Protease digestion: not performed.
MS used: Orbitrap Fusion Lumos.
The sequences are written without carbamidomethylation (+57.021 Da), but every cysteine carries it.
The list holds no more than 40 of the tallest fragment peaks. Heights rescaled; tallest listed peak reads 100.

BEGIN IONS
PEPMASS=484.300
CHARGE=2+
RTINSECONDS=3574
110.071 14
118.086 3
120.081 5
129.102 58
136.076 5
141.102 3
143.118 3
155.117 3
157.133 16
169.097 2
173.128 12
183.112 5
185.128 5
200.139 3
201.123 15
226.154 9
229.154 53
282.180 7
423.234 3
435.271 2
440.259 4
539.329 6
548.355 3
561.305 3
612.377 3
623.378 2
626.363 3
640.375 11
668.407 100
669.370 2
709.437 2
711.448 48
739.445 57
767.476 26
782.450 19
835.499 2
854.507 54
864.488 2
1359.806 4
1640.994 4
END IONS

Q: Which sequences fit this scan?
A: LSVPRSVPL
Assignment confidence: very strong, 99%
Alternative assignments: nothing close

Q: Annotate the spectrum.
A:
mz,ion
173.128,a2
183.112,b2-H2O
201.123,b2
229.154,y2
282.180,b3-H2O
440.259,int. SVPR
612.377,a6
640.375,b6
668.407,y6
711.448,a7
739.445,b7
767.476,y7
854.507,y8